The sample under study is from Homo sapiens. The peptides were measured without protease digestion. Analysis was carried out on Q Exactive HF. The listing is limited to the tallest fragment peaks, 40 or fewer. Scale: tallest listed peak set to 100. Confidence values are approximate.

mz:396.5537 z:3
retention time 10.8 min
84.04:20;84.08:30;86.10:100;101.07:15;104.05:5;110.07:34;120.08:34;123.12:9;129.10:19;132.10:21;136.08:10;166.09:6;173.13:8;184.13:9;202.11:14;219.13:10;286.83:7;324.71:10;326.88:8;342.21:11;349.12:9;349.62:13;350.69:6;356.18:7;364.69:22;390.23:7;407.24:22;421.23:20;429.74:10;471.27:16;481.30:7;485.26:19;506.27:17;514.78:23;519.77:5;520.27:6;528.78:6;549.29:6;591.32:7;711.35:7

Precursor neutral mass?
It comes to 1186.639 Da, via (m/z − 1.00728) × 3.

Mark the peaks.
86.10 imm. L/I
110.07 imm. H
120.08 imm. F
364.69 b5^2
132.10 y1
421.23 b6^2
84.04 imm. Q-NH3
485.26 b7^2
101.07 imm. Q
219.13 y2
711.35 b5-NH3
356.18 b5-NH3^2
591.32 b4
520.27 b8-NH3^2
528.78 b8^2
519.77 b8-H2O^2
104.05 imm. M

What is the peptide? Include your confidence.
FRMRHLQSL - 0.99